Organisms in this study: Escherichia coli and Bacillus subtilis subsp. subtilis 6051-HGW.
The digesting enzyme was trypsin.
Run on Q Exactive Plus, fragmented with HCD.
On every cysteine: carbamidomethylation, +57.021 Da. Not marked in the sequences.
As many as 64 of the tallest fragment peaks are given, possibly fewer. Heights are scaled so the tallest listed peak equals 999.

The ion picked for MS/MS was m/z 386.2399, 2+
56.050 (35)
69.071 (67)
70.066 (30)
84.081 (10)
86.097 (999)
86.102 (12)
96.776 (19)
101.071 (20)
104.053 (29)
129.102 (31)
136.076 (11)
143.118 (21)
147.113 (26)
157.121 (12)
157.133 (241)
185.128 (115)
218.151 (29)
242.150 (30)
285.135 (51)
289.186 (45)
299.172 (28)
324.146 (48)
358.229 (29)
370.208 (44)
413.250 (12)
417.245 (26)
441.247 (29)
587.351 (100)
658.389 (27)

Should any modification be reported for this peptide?
Negative.

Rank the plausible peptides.
IAGIQAAK
Certainty: 99%
Next best: none

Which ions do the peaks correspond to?
86.097 immonium L/I, 157.133 a2+, 185.128 b2+, 587.351 y6+, 289.186 y3+, 370.208 internal AGIQ, 129.102 y1-H2O+, 242.150 b3+, 218.151 y2+, 299.172 internal GIQ, 658.389 y7+, 417.245 y4+, 147.113 y1+, 101.071 immonium Q, 84.081 immonium K-NH3

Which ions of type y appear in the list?
y1, y2, y3, y4, y6 and y7.

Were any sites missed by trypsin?
It has none.